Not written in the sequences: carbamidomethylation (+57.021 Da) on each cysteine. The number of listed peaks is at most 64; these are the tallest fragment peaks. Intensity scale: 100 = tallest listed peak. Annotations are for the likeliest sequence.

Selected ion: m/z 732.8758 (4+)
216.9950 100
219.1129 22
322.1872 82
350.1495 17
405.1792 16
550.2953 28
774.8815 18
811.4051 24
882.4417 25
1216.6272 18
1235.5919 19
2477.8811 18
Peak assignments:
- 322.1872: y2
- 550.2953: y4
- 811.4051: y6
- 882.4417: y7
- 219.1129: b2
- 405.1792: b4
Candidate: AFADVLDFIKPGQTSELDVANFLDFR (prob. 0.60) / none of these (prob. 0.40)
Measured neutral mass: 2927.474 Da

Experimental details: The sample derives from Streptococcus mutans serotype C. Experimental condition: material: cytoplasmic membrane; medium: Terleckyj defined medium; genotype: sfp deletion. Proteins were digested with trypsin. Spectra from Q Exactive HF.